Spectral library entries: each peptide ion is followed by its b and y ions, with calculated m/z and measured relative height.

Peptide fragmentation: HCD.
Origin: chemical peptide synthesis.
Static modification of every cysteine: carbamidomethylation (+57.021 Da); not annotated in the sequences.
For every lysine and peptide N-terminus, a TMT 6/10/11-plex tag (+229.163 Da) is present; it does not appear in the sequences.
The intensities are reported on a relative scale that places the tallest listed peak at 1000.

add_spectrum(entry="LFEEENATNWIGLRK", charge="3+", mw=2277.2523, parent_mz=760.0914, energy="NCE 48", peaks=[(343.254, 1000, "b1"), (351.745, 10, "y4^2+"), (376.276, 550, "y1"), (490.323, 520, "b2"), (532.377, 30, "y2"), (619.365, 670, "b3"), (644.390, 80, "y9^2+"), (748.408, 500, "b4"), (815.566, 40, "y5"), (877.450, 320, "b5"), (991.493, 150, "b6"), (1001.646, 20, "y6"), (1062.531, 50, "b7"), (1115.689, 20, "y7"), (1163.578, 10, "b8"), (1216.736, 10, "y8"), (1277.621, 10, "b9")])

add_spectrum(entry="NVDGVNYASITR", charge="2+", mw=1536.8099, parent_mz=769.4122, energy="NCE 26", peaks=[(175.119, 170, "y1"), (344.213, 130, "b1"), (443.282, 200, "b2"), (547.320, 40, "y5"), (558.308, 1000, "b3"), (710.383, 40, "y6"), (714.398, 100, "b5"), (824.426, 50, "y7"), (828.441, 90, "b6"), (980.516, 930, "y9"), (991.505, 50, "b7"), (1062.542, 110, "b8"), (1095.543, 250, "y10"), (1149.574, 40, "b9"), (1194.611, 100, "y11"), (1262.658, 50, "b10"), (1363.706, 50, "b11")])

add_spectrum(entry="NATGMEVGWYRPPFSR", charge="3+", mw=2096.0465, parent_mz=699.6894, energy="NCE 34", peaks=[(262.151, 57, "y2"), (302.166, 91, "y5^2+"), (344.213, 284, "b1"), (415.250, 182, "b2"), (461.748, 68, "y7^2+"), (506.272, 102, "y4"), (516.298, 125, "b3"), (573.319, 432, "b4"), (583.299, 45, "y9^2+"), (603.325, 943, "y5"), (632.833, 852, "y10^2+"), (704.360, 420, "b5"), (747.872, 489, "b11^2+"), (791.385, 114, "y13^2+"), (833.402, 1000, "b6"), (841.909, 136, "y14^2+"), (877.428, 250, "y15^2+"), (918.459, 80, "b14^2+"), (932.471, 136, "b7"), (961.975, 307, "b15^2+"), (989.492, 420, "b8"), (1175.572, 68, "b9")])

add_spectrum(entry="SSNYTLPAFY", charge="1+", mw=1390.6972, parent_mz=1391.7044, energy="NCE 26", peaks=[(317.202, 10, "b1"), (497.239, 40, "y4"), (518.277, 40, "b3"), (610.324, 10, "y5"), (681.341, 90, "b4"), (782.388, 330, "b5"), (895.472, 1000, "b6"), (992.525, 30, "b7"), (1063.562, 140, "b8"), (1210.631, 180, "b9")])

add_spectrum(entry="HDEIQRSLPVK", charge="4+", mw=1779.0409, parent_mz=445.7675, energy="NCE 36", peaks=[(184.118, 110, "b1^2+"), (241.632, 130, "b2^2+"), (286.702, 80, "y3^2+"), (306.153, 150, "b3^2+"), (336.852, 130, "b6^3+"), (362.695, 20, "b4^2+"), (365.863, 170, "b7^3+"), (367.229, 160, "b1"), (376.276, 1000, "y1"), (403.558, 30, "b8^3+"), (426.724, 20, "b5^2+"), (464.811, 20, "y6^2+"), (475.344, 410, "y2"), (482.256, 190, "b2"), (504.775, 250, "b6^2+"), (528.840, 150, "y7^2+"), (548.291, 520, "b7^2+"), (572.397, 260, "y3"), (585.382, 110, "y8^2+"), (604.833, 430, "b8^2+"), (611.299, 170, "b3"), (649.903, 40, "y9^2+"), (707.417, 20, "y10^2+"), (724.383, 40, "b4"), (772.513, 20, "y5"), (852.441, 20, "b5")])